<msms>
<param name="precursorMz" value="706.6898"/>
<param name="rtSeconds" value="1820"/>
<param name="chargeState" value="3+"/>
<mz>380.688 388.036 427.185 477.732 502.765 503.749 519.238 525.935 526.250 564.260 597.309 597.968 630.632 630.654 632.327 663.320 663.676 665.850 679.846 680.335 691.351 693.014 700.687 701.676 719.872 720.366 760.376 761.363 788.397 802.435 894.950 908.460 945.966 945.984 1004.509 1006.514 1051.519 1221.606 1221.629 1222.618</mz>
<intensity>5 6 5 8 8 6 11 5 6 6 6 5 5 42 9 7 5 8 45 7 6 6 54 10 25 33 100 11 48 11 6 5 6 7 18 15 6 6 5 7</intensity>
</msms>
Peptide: EVTNVHGSGIGLGHPVGCTGAR - confident
Molecular formula: C88H144N30O29S | Error: +1.9 ppm | Share of listed intensity explained: 66% | Backbone bonds with an ion: 13 of 21 | Protein's organism: Candidatus Lokiarchaeum
Peak annotations: 564.260 (y6); 663.320 (y7); 760.376 (y8); 380.688 (y8++); 477.732 (y10++); 691.351 (y15++); 719.872 (y16++); 788.397 (y17++); 894.950 (y19++); 630.654 (y20+++); 663.676 (y21+++); 680.335 (b6); 1051.519 (b11); 1221.629 (b13); 679.846 (b14++); 908.460 (b19++); 427.185 (b4-NH3); 526.250 (b5-NH3); 700.687 (prec-H2O+++)

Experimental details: The material is from Candidatus Lokiarchaeum ossiferum. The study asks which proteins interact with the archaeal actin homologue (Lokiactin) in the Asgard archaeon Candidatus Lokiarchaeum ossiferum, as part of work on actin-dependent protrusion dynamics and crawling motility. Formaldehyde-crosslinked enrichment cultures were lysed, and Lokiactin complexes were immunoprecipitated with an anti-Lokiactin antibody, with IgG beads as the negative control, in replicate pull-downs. Sample conditions: material: formaldehyde-crosslinked cell lysate; treatment: anti-Lokiactin antibody pull-down; extract: immunoprecipitation, on-bead digest. Protease for the digest: trypsin. What were the spectra measured on? timsTOF HT.